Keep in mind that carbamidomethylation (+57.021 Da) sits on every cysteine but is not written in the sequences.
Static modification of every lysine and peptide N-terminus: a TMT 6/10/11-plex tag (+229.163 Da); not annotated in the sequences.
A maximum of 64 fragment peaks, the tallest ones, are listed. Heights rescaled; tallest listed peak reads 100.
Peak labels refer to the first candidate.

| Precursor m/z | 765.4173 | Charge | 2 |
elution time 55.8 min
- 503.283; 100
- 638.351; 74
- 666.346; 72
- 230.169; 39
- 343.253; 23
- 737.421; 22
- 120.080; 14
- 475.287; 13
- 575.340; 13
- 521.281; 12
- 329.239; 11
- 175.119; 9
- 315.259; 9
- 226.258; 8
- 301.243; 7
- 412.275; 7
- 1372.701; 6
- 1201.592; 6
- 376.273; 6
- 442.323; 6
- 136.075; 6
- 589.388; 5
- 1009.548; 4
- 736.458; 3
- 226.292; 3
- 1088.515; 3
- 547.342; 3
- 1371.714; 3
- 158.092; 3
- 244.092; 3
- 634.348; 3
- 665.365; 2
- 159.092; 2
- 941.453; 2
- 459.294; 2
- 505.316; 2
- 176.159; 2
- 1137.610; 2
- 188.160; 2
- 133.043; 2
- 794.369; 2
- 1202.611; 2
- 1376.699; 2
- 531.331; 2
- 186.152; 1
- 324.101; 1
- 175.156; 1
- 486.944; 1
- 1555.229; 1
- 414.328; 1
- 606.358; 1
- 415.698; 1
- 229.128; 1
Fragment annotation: [(120.080, "Imm-F"), (158.092, "y1-NH3"), (175.119, "y1"), (229.128, "y2-NH3"), (230.169, "whole tag"), (301.243, "a1"), (329.239, "b1"), (414.328, "a2"), (442.323, "b2"), (521.281, "y4"), (589.388, "b3"), (736.458, "b4"), (794.369, "y7"), (941.453, "y8"), (1009.548, "b7"), (1088.515, "y9"), (1137.610, "b8"), (1201.592, "y10")]
First choice: VLFFGTDQFAR - high
Modifications: only the fixed ones
Formula: C70[13C]4H109N16[15N]O18
Monoisotopic mass: 1528.8241 Da
Cleavages seen: 7 of 10
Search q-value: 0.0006
From protein: Methionyl-tRNA formyltransferase, mitochondrial (MTFMT, Q96DP5)
Position in protein: 50-60
Measured neutral mass: 1528.820 Da
Residues the ladder does not order: G5-D7, F9-A10

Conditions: The sample analysed here came from Homo sapiens. Conditions of this sample: strain: SaOS-2; material: osteosarcoma cells; tmt mix: MST4 overexpression and empty vector control, three replicates each. Protease for the digest: trypsin. Fragmentation: HCD; instrument: Orbitrap Fusion.